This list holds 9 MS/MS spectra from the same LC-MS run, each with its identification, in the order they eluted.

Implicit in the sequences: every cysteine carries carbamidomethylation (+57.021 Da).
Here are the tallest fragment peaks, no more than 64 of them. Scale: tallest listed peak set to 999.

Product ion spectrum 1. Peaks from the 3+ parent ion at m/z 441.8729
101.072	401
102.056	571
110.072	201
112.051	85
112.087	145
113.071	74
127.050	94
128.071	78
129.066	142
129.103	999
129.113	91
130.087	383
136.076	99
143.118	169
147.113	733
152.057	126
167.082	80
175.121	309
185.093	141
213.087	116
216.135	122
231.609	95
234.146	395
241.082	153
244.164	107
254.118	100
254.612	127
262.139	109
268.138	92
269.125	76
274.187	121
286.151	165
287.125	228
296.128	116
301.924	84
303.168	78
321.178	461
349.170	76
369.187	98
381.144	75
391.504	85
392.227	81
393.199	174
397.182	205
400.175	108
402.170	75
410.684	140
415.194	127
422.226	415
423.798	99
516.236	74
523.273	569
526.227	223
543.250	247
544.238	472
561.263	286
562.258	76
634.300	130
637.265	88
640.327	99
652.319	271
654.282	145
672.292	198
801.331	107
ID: EREEQETTSSK
Confidence in the match: 99%
Formula: C51H86N16O25
Intensity explained: 63%
Measured neutral mass: 1322.597 Da
Identified fragments:
101.072	401	imm. Q
102.056	571	a1+
110.072	201	n/a
112.051	85	n/a
112.087	145	imm. R-NH3
113.071	74	n/a
127.050	94	n/a
128.071	78	n/a
129.066	142	n/a
129.103	999	y1-H2O+
129.113	91	imm. R
130.087	383	y1-NH3+
136.076	99	n/a
143.118	169	n/a
147.113	733	y1+
152.057	126	n/a
167.082	80	n/a
175.121	309	n/a
185.093	141	n/a
213.087	116	n/a
216.135	122	y2-H2O+
231.609	95	n/a
234.146	395	y2+
241.082	153	n/a
244.164	107	n/a
254.118	100	n/a
254.612	127	n/a
262.139	109	y5++
268.138	92	b2-H2O+
269.125	76	b2-NH3+
274.187	121	n/a
286.151	165	b2+
287.125	228	n/a
296.128	116	n/a
301.924	84	n/a
303.168	78	y3-H2O+
321.178	461	y3+
349.170	76	n/a
369.187	98	n/a
381.144	75	n/a
391.504	85	n/a
392.227	81	n/a
393.199	174	n/a
397.182	205	b3-H2O+
400.175	108	n/a
402.170	75	n/a
410.684	140	n/a
415.194	127	b3+
422.226	415	y4+
423.798	99	n/a
516.236	74	n/a
523.273	569	y5+
526.227	223	b4-H2O+
543.250	247	internal-REEQ
544.238	472	b4+
561.263	286	n/a
562.258	76	n/a
634.300	130	y6-H2O+
637.265	88	n/a
640.327	99	n/a
652.319	271	y6+
654.282	145	b5-H2O+
672.292	198	b5+
801.331	107	n/a

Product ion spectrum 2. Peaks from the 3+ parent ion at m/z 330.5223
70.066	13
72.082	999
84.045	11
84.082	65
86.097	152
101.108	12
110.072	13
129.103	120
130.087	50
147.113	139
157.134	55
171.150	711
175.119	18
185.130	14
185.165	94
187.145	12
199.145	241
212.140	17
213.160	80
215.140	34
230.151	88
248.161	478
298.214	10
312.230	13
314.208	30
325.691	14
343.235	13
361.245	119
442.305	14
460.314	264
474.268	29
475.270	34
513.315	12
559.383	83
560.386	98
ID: LEPHLQPR
Confidence in the match: 90%
Formula: C44H72N14O12
Intensity explained: 6%
Measured neutral mass: 988.545 Da
Identified fragments:
70.066	13	imm. P
72.082	999	n/a
84.045	11	imm. E-H2O
84.082	65	n/a
86.097	152	imm. L/I
101.108	12	n/a
110.072	13	imm. H
129.103	120	n/a
130.087	50	n/a
147.113	139	n/a
157.134	55	n/a
171.150	711	n/a
175.119	18	y1+
185.130	14	n/a
185.165	94	n/a
187.145	12	n/a
199.145	241	n/a
212.140	17	n/a
213.160	80	n/a
215.140	34	a2+
230.151	88	n/a
248.161	478	n/a
298.214	10	n/a
312.230	13	n/a
314.208	30	n/a
325.691	14	y5++
343.235	13	n/a
361.245	119	n/a
442.305	14	n/a
460.314	264	n/a
474.268	29	n/a
475.270	34	n/a
513.315	12	y4+
559.383	83	n/a
560.386	98	n/a

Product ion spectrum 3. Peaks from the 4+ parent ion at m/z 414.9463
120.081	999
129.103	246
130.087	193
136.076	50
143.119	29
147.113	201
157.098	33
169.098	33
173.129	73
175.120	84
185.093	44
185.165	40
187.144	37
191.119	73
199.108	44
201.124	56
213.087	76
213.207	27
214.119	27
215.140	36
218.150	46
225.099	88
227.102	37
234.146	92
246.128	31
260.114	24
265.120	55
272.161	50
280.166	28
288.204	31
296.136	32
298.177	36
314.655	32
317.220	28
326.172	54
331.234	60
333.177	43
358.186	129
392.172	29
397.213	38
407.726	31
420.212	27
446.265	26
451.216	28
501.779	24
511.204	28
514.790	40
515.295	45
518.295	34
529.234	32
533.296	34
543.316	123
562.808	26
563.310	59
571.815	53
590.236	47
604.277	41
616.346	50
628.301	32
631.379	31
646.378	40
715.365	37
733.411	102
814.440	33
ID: FASHCLM[Oxidation]NHPDLAK
Confidence in the match: 90%
Formula: C71H109N21O21S2
Intensity explained: 55%
Measured neutral mass: 1655.756 Da
Identified fragments:
120.081	999	imm. F
129.103	246	y1-H2O+
130.087	193	y1-NH3+
136.076	50	n/a
143.119	29	n/a
147.113	201	y1+
157.098	33	n/a
169.098	33	n/a
173.129	73	n/a
175.120	84	n/a
185.093	44	internal-PD-CO
185.165	40	n/a
187.144	37	n/a
191.119	73	a2+
199.108	44	n/a
201.124	56	y2-NH3+
213.087	76	internal-PD
213.207	27	n/a
214.119	27	n/a
215.140	36	n/a
218.150	46	y2+
225.099	88	internal-SH
227.102	37	n/a
234.146	92	n/a
246.128	31	n/a
260.114	24	n/a
265.120	55	n/a
272.161	50	y5++
280.166	28	n/a
288.204	31	n/a
296.136	32	internal-ASH
298.177	36	n/a
314.655	32	n/a
317.220	28	n/a
326.172	54	internal-PDL
331.234	60	y3+
333.177	43	n/a
358.186	129	n/a
392.172	29	n/a
397.213	38	n/a
407.726	31	n/a
420.212	27	n/a
446.265	26	y4+
451.216	28	y11+++
501.779	24	n/a
511.204	28	n/a
514.790	40	n/a
515.295	45	n/a
518.295	34	n/a
529.234	32	n/a
533.296	34	n/a
543.316	123	y5+
562.808	26	n/a
563.310	59	n/a
571.815	53	n/a
590.236	47	n/a
604.277	41	n/a
616.346	50	n/a
628.301	32	n/a
631.379	31	n/a
646.378	40	n/a
715.365	37	n/a
733.411	102	n/a
814.440	33	n/a

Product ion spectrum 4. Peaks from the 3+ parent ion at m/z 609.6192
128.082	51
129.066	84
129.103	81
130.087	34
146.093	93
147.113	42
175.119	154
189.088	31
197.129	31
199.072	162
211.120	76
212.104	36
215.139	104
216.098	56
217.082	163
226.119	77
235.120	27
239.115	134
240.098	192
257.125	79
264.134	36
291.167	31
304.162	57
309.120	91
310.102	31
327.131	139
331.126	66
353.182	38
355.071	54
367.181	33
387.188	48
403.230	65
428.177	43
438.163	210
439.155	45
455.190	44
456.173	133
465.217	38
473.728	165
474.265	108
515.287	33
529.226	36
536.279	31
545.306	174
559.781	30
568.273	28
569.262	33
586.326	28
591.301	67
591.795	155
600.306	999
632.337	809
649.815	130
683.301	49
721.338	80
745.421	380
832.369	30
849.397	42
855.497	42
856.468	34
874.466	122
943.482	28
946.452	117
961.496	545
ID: SQDPTPPSAPQEATEGSK
Confidence in the match: 90%
Formula: C75H119N21O32
Intensity explained: 16%
Measured neutral mass: 1825.836 Da
Identified fragments:
128.082	51	n/a
129.066	84	n/a
129.103	81	y1-H2O+
130.087	34	y1-NH3+
146.093	93	n/a
147.113	42	y1+
175.119	154	n/a
189.088	31	n/a
197.129	31	n/a
199.072	162	b2-NH3+
211.120	76	n/a
212.104	36	n/a
215.139	104	n/a
216.098	56	b2+
217.082	163	n/a
226.119	77	n/a
235.120	27	n/a
239.115	134	n/a
240.098	192	n/a
257.125	79	n/a
264.134	36	n/a
291.167	31	y3+
304.162	57	n/a
309.120	91	n/a
310.102	31	n/a
327.131	139	n/a
331.126	66	b3+
353.182	38	n/a
355.071	54	n/a
367.181	33	n/a
387.188	48	n/a
403.230	65	n/a
428.177	43	b4+
438.163	210	n/a
439.155	45	n/a
455.190	44	n/a
456.173	133	n/a
465.217	38	y9-NH3++
473.728	165	y9++
474.265	108	n/a
515.287	33	n/a
529.226	36	b5+
536.279	31	n/a
545.306	174	n/a
559.781	30	n/a
568.273	28	n/a
569.262	33	n/a
586.326	28	n/a
591.301	67	n/a
591.795	155	n/a
600.306	999	n/a
632.337	809	n/a
649.815	130	y13++
683.301	49	n/a
721.338	80	y7+
745.421	380	n/a
832.369	30	y8-NH3+
849.397	42	y8+
855.497	42	n/a
856.468	34	n/a
874.466	122	n/a
943.482	28	n/a
946.452	117	y9+
961.496	545	n/a
Probably mixed in: QQSEISAAVER (2+, m/z 609.31): y1+ 175.119, b2+ 257.125, y2+ 304.162, y3+ 403.230, y4+ 474.265, y5+ 545.306, y6+ 632.337, y7+ 745.421, y8+ 874.466, y9+ 961.496

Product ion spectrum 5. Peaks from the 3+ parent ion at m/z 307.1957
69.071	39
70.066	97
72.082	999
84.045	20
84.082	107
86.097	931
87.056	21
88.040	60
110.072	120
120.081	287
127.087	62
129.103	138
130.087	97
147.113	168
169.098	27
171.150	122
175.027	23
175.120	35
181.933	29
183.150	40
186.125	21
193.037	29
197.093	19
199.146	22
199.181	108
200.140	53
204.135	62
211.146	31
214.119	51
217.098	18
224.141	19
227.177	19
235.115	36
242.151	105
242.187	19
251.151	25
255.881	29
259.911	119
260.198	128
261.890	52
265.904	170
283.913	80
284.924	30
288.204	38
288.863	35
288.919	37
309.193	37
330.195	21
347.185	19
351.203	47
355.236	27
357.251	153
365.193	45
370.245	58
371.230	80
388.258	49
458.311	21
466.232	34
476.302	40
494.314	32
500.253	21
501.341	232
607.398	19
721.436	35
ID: VVNLHPLK
Confidence in the match: 99%
Formula: C43H74N12O10
Intensity explained: 60%
Measured neutral mass: 918.565 Da
Identified fragments:
69.071	39	n/a
70.066	97	imm. P
72.082	999	imm. V
84.045	20	n/a
84.082	107	imm. K-NH3
86.097	931	imm. L/I
87.056	21	imm. N
88.040	60	n/a
110.072	120	imm. H
120.081	287	n/a
127.087	62	n/a
129.103	138	y1-H2O+
130.087	97	y1-NH3+
147.113	168	y1+
169.098	27	n/a
171.150	122	a2+
175.027	23	n/a
175.120	35	n/a
181.933	29	n/a
183.150	40	internal-PL-CO
186.125	21	internal-VN-CO
193.037	29	n/a
197.093	19	n/a
199.146	22	b2+
199.181	108	n/a
200.140	53	n/a
204.135	62	n/a
211.146	31	internal-PL
214.119	51	internal-VN
217.098	18	n/a
224.141	19	n/a
227.177	19	n/a
235.115	36	n/a
242.151	105	n/a
242.187	19	y2-H2O+
251.151	25	internal-LH
255.881	29	n/a
259.911	119	n/a
260.198	128	y2+
261.890	52	n/a
265.904	170	n/a
283.913	80	n/a
284.924	30	n/a
288.204	38	n/a
288.863	35	n/a
288.919	37	n/a
309.193	37	n/a
330.195	21	n/a
347.185	19	n/a
351.203	47	n/a
355.236	27	n/a
357.251	153	y3+
365.193	45	internal-NLH
370.245	58	n/a
371.230	80	n/a
388.258	49	n/a
458.311	21	n/a
466.232	34	n/a
476.302	40	y4-H2O+
494.314	32	y4+
500.253	21	n/a
501.341	232	n/a
607.398	19	y5+
721.436	35	y6+

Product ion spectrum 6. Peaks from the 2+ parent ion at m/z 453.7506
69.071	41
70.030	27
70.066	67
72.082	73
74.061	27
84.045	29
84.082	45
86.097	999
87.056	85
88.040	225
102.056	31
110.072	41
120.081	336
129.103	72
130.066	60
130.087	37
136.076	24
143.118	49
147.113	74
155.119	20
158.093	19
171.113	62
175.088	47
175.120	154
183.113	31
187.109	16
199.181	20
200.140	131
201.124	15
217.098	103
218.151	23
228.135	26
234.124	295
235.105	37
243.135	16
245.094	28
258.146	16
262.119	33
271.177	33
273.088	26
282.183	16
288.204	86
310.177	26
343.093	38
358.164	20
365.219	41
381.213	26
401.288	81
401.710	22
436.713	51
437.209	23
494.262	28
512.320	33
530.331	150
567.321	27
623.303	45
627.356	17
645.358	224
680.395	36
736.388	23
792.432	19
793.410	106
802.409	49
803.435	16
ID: IGIEEFAK
Confidence in the match: 99%
Formula: C42H67N9O13
Intensity explained: 46%
Measured neutral mass: 905.487 Da
Identified fragments:
69.071	41	n/a
70.030	27	n/a
70.066	67	n/a
72.082	73	n/a
74.061	27	n/a
84.045	29	imm. E-H2O
84.082	45	imm. K-NH3
86.097	999	imm. L/I
87.056	85	n/a
88.040	225	n/a
102.056	31	imm. E
110.072	41	n/a
120.081	336	imm. F
129.103	72	y1-H2O+
130.066	60	n/a
130.087	37	y1-NH3+
136.076	24	n/a
143.118	49	a2+
147.113	74	y1+
155.119	20	n/a
158.093	19	n/a
171.113	62	b2+
175.088	47	n/a
175.120	154	n/a
183.113	31	n/a
187.109	16	n/a
199.181	20	n/a
200.140	131	y2-H2O+
201.124	15	y2-NH3+
217.098	103	n/a
218.151	23	y2+
228.135	26	n/a
234.124	295	n/a
235.105	37	n/a
243.135	16	n/a
245.094	28	n/a
258.146	16	n/a
262.119	33	n/a
271.177	33	n/a
273.088	26	n/a
282.183	16	n/a
288.204	86	n/a
310.177	26	n/a
343.093	38	n/a
358.164	20	n/a
365.219	41	y3+
381.213	26	n/a
401.288	81	n/a
401.710	22	n/a
436.713	51	n/a
437.209	23	n/a
494.262	28	y4+
512.320	33	n/a
530.331	150	n/a
567.321	27	n/a
623.303	45	y5+
627.356	17	n/a
645.358	224	n/a
680.395	36	n/a
736.388	23	y6+
792.432	19	n/a
793.410	106	y7+
802.409	49	n/a
803.435	16	n/a
Probably mixed in: NFDEILR (2+, m/z 453.73): y1+ 175.120, b2+ 262.119, y2+ 288.204, y3+ 401.288, y4+ 530.331, y5+ 645.358, y6+ 792.432

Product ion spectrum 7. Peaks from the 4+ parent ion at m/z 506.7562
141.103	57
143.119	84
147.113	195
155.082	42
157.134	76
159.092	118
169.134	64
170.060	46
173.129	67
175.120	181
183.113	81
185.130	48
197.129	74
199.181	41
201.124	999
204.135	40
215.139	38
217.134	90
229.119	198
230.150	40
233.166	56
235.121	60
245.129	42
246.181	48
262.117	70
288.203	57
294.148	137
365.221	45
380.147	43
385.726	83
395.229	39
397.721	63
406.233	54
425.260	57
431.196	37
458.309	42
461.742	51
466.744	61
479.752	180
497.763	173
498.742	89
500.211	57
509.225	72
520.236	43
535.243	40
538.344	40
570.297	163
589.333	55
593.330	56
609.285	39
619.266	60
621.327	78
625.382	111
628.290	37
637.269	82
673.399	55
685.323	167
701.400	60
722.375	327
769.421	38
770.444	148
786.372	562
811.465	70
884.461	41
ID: THDHQLESSLSPVEVFAK
Confidence in the match: 90%
Formula: C89H138N24O30
Intensity explained: 26%
Measured neutral mass: 2022.996 Da
Identified fragments:
141.103	57	n/a
143.119	84	n/a
147.113	195	y1+
155.082	42	n/a
157.134	76	n/a
159.092	118	n/a
169.134	64	n/a
170.060	46	n/a
173.129	67	n/a
175.120	181	n/a
183.113	81	y3++
185.130	48	n/a
197.129	74	n/a
199.181	41	n/a
201.124	999	y2-NH3+
204.135	40	n/a
215.139	38	n/a
217.134	90	n/a
229.119	198	n/a
230.150	40	n/a
233.166	56	n/a
235.121	60	n/a
245.129	42	n/a
246.181	48	n/a
262.117	70	n/a
288.203	57	n/a
294.148	137	n/a
365.221	45	y3+
380.147	43	n/a
385.726	83	n/a
395.229	39	y7++
397.721	63	n/a
406.233	54	n/a
425.260	57	n/a
431.196	37	b7++
458.309	42	n/a
461.742	51	n/a
466.744	61	n/a
479.752	180	n/a
497.763	173	n/a
498.742	89	n/a
500.211	57	n/a
509.225	72	b9-H2O++
520.236	43	n/a
535.243	40	n/a
538.344	40	n/a
570.297	163	n/a
589.333	55	n/a
593.330	56	y5+
609.285	39	b11-H2O++
619.266	60	b5+
621.327	78	n/a
625.382	111	n/a
628.290	37	n/a
637.269	82	n/a
673.399	55	n/a
685.323	167	n/a
701.400	60	n/a
722.375	327	n/a
769.421	38	n/a
770.444	148	n/a
786.372	562	n/a
811.465	70	n/a
884.461	41	y16-H2O++

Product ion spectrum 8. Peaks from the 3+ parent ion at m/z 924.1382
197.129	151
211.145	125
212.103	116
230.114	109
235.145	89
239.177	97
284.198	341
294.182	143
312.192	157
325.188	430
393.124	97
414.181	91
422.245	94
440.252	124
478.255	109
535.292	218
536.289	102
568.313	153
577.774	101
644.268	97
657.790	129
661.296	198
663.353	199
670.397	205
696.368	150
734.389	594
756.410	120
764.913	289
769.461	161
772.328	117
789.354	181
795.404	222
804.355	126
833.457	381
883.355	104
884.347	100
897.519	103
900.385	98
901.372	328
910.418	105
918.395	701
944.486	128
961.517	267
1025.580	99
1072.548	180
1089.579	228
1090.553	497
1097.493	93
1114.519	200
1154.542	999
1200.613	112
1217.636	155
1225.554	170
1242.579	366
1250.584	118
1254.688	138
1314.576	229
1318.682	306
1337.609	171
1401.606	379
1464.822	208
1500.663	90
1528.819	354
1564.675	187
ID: NPSTNFQEPVQPLTQQQVAQM[Oxidation]QLK
Confidence in the match: 90%
Formula: C119H192N34O40S
Intensity explained: 63%
Measured neutral mass: 2769.393 Da
Identified fragments:
197.129	151	internal-PV
211.145	125	internal-PL
212.103	116	b2+
230.114	109	internal-TQ
235.145	89	n/a
239.177	97	n/a
284.198	341	n/a
294.182	143	internal-PLT-H2O
312.192	157	internal-PLT
325.188	430	internal-PVQ
393.124	97	n/a
414.181	91	n/a
422.245	94	n/a
440.252	124	internal-QPLT
478.255	109	n/a
535.292	218	y4+
536.289	102	n/a
568.313	153	internal-PLTQQ
577.774	101	n/a
644.268	97	b6-NH3+
657.790	129	n/a
661.296	198	b6+
663.353	199	y5+
670.397	205	n/a
696.368	150	internal-PLTQQQ
734.389	594	y6+
756.410	120	n/a
764.913	289	y13++
769.461	161	y7-CH4SO+
772.328	117	b7-NH3+
789.354	181	b7+
795.404	222	n/a
804.355	126	n/a
833.457	381	y7+
883.355	104	n/a
884.347	100	n/a
897.519	103	y8-CH4SO+
900.385	98	b8-H2O+
901.372	328	b8-NH3+
910.418	105	n/a
918.395	701	b8+
944.486	128	y8-NH3+
961.517	267	y8+
1025.580	99	y9-CH4SO+
1072.548	180	y9-NH3+
1089.579	228	y9+
1090.553	497	n/a
1097.493	93	b10-NH3+
1114.519	200	b10+
1154.542	999	n/a
1200.613	112	y10-NH3+
1217.636	155	y10+
1225.554	170	b11-NH3+
1242.579	366	b11+
1250.584	118	n/a
1254.688	138	y11-CH4SO+
1314.576	229	n/a
1318.682	306	y11+
1337.609	171	n/a
1401.606	379	n/a
1464.822	208	y13-CH4SO+
1500.663	90	n/a
1528.819	354	y13+
1564.675	187	n/a
Probably mixed in: IAVYSCPFDGM[Oxidation]ITETK (2+, m/z 924.44): b3+ 284.198, y4+ 478.255, y8+ 910.418, y10+ 1154.542, y11+ 1314.576, y12+ 1401.606, y13+ 1564.675

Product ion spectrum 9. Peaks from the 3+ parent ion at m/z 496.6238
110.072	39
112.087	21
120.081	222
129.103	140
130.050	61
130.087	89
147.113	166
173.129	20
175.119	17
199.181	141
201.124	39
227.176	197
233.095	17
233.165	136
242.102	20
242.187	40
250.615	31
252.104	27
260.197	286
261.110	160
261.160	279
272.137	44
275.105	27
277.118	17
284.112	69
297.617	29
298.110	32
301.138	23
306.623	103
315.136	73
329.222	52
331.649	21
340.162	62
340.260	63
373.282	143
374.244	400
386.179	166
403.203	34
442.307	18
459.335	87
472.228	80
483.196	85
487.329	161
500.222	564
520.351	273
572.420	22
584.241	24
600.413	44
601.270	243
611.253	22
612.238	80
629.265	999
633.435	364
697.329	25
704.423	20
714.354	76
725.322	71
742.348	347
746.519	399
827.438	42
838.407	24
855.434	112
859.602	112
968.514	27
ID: RDNNELLLFILK
Confidence in the match: 99%
Formula: C68H114N18O19
Intensity explained: 87%
Measured neutral mass: 1486.850 Da
Identified fragments:
110.072	39	n/a
112.087	21	imm. R-NH3
120.081	222	imm. F
129.103	140	y1-H2O+
130.050	61	n/a
130.087	89	y1-NH3+
147.113	166	y1+
173.129	20	n/a
175.119	17	n/a
199.181	141	internal-LL-CO
201.124	39	n/a
227.176	197	internal-LL
233.095	17	n/a
233.165	136	internal-LF-CO
242.102	20	b4-NH3++
242.187	40	y2-H2O+
250.615	31	b4++
252.104	27	n/a
260.197	286	y2+
261.110	160	n/a
261.160	279	internal-LF
272.137	44	b2+
275.105	27	n/a
277.118	17	n/a
284.112	69	n/a
297.617	29	n/a
298.110	32	n/a
301.138	23	n/a
306.623	103	b5-NH3++
315.136	73	b5++
329.222	52	n/a
331.649	21	n/a
340.162	62	n/a
340.260	63	internal-LLL
373.282	143	y3+
374.244	400	internal-LLF
386.179	166	b3+
403.203	34	n/a
442.307	18	n/a
459.335	87	n/a
472.228	80	a4+
483.196	85	b4-NH3+
487.329	161	internal-LLLF
500.222	564	b4+
520.351	273	y4+
572.420	22	n/a
584.241	24	n/a
600.413	44	n/a
601.270	243	a5+
611.253	22	b5-H2O+
612.238	80	b5-NH3+
629.265	999	b5+
633.435	364	y5+
697.329	25	n/a
704.423	20	n/a
714.354	76	a6+
725.322	71	b6-NH3+
742.348	347	b6+
746.519	399	y6+
827.438	42	a7+
838.407	24	b7-NH3+
855.434	112	b7+
859.602	112	y7+
968.514	27	b8+

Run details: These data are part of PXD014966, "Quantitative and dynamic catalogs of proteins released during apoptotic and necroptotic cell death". The biological material was derived from Homo sapiens. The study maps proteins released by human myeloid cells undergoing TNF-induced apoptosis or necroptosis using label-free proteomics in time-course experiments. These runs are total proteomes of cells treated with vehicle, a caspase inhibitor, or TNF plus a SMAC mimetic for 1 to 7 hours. Urea denaturation and sonication, DTT reduction, iodoacetamide alkylation, LysC/trypsin overnight digestion, C18 StageTip cleanup; label-free LC-MS/MS on Orbitrap instruments. Sample details: time: 1 h; method: label-free. The digest was prepared with trypsin. The method of fragmentation was HCD.